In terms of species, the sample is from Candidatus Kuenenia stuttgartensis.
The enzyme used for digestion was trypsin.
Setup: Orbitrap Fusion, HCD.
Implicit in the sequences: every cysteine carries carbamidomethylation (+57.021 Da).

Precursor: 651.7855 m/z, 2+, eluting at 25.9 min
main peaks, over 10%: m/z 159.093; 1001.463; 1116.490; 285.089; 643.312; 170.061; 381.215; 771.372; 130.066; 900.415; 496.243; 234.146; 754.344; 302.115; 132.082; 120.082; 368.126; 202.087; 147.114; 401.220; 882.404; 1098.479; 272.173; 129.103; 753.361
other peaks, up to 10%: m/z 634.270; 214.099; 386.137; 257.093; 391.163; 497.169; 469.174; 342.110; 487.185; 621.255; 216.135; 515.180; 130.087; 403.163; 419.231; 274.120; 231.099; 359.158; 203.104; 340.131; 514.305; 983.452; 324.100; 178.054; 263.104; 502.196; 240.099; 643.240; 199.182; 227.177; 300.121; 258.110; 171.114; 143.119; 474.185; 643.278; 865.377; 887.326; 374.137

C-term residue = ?
Lysine [K].

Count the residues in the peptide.
It has 10 residues.

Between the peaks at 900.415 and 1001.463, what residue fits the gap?
For a gap of 101.048, the match is threonine (T), with residue mass 101.048.

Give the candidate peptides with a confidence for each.
WDTEQFDFSK
Estimated probability: 99%
Alternatives: none

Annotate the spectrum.
120.082 imm F
129.103 y1-H2O
130.087 y1-NH3
147.114 y1
159.093 imm W
203.104 internal TE-CO
216.135 y2-H2O
231.099 internal TE
234.146 y2
240.099 internal EQ-H2O
258.110 internal EQ
263.104 internal FD
274.120 a2
302.115 b2
359.158 internal TEQ
381.215 y3
391.163 internal QFD
403.163 b3
474.185 internal DTEQ
496.243 y4
643.240 b5-NH3
643.278 prec-NH3++
643.312 y5
753.361 y6-H2O
754.344 y6-NH3
771.372 y6
882.404 y7-H2O
900.415 y7
983.452 y8-H2O
1001.463 y8
1098.479 y9-H2O
1116.490 y9

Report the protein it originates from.
Hydrazine dehydrogenase (kustc0694, Q1PW30, Kuenenia stuttgartiensis), residues 276 to 285; it is shared, with other genes numbering 2.

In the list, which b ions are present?
b2 and b3.